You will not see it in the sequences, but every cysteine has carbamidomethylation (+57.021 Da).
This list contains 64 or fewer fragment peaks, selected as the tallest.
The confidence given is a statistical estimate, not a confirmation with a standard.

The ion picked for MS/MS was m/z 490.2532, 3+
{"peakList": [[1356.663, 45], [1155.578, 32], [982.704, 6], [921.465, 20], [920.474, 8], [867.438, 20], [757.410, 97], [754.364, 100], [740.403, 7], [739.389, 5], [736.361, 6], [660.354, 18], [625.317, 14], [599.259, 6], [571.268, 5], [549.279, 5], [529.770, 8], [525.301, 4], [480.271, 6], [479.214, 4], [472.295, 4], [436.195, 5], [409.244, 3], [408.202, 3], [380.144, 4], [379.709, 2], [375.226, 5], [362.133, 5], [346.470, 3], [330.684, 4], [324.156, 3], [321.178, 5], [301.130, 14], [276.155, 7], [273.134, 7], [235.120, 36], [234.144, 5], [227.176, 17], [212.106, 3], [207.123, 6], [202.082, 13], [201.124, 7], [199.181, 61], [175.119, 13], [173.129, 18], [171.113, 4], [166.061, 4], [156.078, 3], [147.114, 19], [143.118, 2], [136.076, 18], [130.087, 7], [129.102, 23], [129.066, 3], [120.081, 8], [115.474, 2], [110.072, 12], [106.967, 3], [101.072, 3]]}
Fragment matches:
y1 147.114
y2 234.144
y3 321.178
y6 660.354
y6++ 330.684
y7 757.410
y8 920.474
b2 201.124
b5 549.279
y1-H2O 129.102
y1-NH3 130.087
y7-H2O 739.389
a2 173.129
PPE internal 324.156
SNPH internal 436.195
imm(H) 110.072
imm(Y) 136.076
Candidates, best first: {"ISNPHYPPEISSK": "99%"}
Molecular formula: C66H101N17O21 | Error: +1.3 ppm | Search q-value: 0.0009 | Measured neutral mass: 1467.738 Da | Order not shown by the fragments: I1-S2, N3-H5, P8-I10

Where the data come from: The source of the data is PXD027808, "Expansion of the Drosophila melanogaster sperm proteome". Sample from Drosophila melanogaster. Conditions of this sample: strain: w1118; material: sperm from seminal vesicles; time: 7 days old; medium: cornmeal medium. The protein sample was treated with trypsin for digestion. These spectra were measured on Q Exactive.